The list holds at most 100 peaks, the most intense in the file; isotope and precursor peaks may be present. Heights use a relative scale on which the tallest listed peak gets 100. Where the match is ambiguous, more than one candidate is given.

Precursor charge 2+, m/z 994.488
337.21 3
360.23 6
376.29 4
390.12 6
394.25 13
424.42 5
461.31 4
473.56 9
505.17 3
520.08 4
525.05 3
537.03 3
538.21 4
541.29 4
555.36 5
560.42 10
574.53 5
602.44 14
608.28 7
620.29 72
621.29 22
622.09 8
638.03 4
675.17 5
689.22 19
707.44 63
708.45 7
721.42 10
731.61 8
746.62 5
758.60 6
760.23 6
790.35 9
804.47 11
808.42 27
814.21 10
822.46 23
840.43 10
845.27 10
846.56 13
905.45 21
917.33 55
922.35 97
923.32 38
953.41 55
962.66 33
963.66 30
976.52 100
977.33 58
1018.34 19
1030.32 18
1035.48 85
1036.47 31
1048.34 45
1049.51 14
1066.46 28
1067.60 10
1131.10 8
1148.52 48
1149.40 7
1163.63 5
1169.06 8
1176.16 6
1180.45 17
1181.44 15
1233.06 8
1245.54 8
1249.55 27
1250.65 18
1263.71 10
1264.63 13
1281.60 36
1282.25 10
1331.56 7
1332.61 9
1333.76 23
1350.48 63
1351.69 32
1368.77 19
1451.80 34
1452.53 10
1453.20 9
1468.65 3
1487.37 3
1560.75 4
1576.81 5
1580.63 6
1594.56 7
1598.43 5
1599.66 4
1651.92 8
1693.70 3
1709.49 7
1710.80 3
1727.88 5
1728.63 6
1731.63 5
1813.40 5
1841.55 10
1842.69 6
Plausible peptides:
1) IM[Oxidation]EFTTTLLNTSPEGW[Trp->Kynurenin]K, 90%
Molecular formula: C88H138N20O30S | Calculated monoisotopic mass: 1986.9608 Da | Backbone bonds with an ion: 13 of 16 | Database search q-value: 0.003 | Source protein: DNA-dependent protein kinase catalytic subunit (PRKDC, P78527) | Position in protein: 1341-1357 | Organism: Homo sapiens | Measured neutral mass: 1986.961 Da | Stretches of unproven order: I1-M2, P13-E14, W16-K17
Fragment annotation:
* 337.21 = y2
* 394.25 = y3
* 620.29 = y5
* 707.44 = y6
* 808.42 = y7
* 922.35 = y8
* 1035.48 = y9
* 1148.52 = y10
* 1249.55 = y11
* 1350.48 = y12
* 1451.80 = y13
* 1727.88 = y15
* 390.12 = b3
* 840.43 = b7
* 953.41 = b8
* 1066.46 = b9
* 1180.45 = b10
* 1281.60 = b11
* 1368.77 = b12
* 505.17 = y4-18
* 689.22 = y6-18
* 790.35 = y7-18
* 905.45 = y8-17
* 1332.61 = y12-18
* 1710.80 = y15-17
* 721.42 = b6-18
* 822.46 = b7-18
* 1163.63 = b10-17
* 1264.63 = b11-17
* 1576.81 = b14-18
* 621.29 = y5+i
* 708.45 = y6+i
* 923.32 = y8+i
* 1036.47 = y9+i
* 1067.60 = b9+i
* 1149.40 = y10+i
* 1181.44 = b10+i
* 1250.65 = y11+i

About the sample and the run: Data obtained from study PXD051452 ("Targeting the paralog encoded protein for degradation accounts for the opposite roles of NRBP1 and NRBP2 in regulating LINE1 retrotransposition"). Sample from Homo sapiens. The study asks how the paralogous pseudokinases NRBP1 and NRBP2 regulate LINE1 retrotransposition. Endogenous NRBP1/2 was immunoprecipitated from MCF-7 cells with an antibody recognising both proteins and compared with a normal rabbit IgG control, in three replicates, to define the interactome. CHAPS lysis, anti-NRBP1/2 or IgG immunoprecipitation on Protein G Dynabeads, 4–12% Bis-Tris gel, in-gel trypsin digestion; nanoLC C18 on LTQ Orbitrap XL (TOP5) or Orbitrap Elite (TOP25), data-dependent acquisition. The sample: strain: MCF-7; material: cells; extract: immunoprecipitate, in-gel trypsin digest. Digestion was done with trypsin. Fragment tolerance: 0.5 m/z.